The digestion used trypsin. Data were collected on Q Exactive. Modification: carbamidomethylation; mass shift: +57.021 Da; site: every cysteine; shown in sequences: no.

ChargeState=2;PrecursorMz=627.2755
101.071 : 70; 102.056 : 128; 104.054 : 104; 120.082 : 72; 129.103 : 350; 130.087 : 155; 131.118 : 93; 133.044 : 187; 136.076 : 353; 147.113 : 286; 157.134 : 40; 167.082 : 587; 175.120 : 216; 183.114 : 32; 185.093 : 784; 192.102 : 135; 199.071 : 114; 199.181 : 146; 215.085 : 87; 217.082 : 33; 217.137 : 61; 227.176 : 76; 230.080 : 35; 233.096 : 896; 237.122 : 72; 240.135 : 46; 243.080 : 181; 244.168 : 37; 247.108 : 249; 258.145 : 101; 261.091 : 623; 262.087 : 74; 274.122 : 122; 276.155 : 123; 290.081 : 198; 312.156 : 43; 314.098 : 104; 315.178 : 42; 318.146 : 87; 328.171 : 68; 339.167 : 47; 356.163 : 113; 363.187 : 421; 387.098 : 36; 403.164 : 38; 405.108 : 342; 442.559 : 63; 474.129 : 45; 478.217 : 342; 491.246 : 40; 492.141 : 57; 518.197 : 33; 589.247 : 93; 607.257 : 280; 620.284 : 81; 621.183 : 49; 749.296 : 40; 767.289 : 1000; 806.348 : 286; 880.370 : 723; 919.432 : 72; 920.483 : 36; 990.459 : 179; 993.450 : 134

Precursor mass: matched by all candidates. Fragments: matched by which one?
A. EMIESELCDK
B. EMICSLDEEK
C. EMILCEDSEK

(C)

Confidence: almost certain
Matched peaks:
102.06,a(1)
104.05,imm. M
129.10,y(1)-H2O
130.09,y(1)-NH3
133.04,imm. C(cam)
147.11,y(1)
199.07,int. SE-H2O
199.18,int. IL-CO
217.08,int. SE
227.18,int. IL
233.10,a(2)
243.08,b(2)-H2O
258.15,y(2)-H2O
261.09,b(2)
262.09,int. CE-CO
274.12,int. LC
276.16,y(2)
290.08,int. CE
356.16,b(3)-H2O
363.19,y(3)
387.10,int. CED-H2O
403.16,int. LCE
405.11,int. CED
478.22,y(4)
492.14,int. CEDS
589.25,y(5)-H2O
607.26,y(5)
767.29,y(6)
880.37,y(7)
993.45,y(8)